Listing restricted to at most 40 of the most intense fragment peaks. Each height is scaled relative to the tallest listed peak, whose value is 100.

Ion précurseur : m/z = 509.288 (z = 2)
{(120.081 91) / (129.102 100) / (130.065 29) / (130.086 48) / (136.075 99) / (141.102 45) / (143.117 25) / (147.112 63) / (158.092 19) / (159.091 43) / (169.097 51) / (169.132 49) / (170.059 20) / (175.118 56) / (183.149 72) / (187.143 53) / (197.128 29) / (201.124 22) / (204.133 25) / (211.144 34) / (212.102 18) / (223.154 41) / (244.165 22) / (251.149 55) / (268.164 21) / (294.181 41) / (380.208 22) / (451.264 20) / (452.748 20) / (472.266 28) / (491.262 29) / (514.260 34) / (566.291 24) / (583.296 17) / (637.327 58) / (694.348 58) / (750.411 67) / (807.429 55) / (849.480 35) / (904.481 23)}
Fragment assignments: 175.12 -> y(1) +R; 637.33 -> y(5); 750.41 -> y(6) +L; 849.48 -> y(7) +V; 169.10 -> b(2) +AP; 268.16 -> b(3) +V; 158.09 -> y(1)-NH3; 141.10 -> a(2); 136.08 -> imm Y
Hits:
1. APVLYLEGR | near certain, 99%
Formula: C47H76N12O13 | Theoretical neutral mass: 1016.5655 Da | Bonds covered: 4 of 8 | Source protein: ATP-dependent RNA helicase DHX33 (Dhx33, Q80VY9) | Residues: 237-245

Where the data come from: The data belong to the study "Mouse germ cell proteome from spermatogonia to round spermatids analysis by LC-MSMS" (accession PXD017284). Sample origin: Mus musculus. Digestion enzyme: trypsin. These are HCD spectra acquired on Q Exactive HF.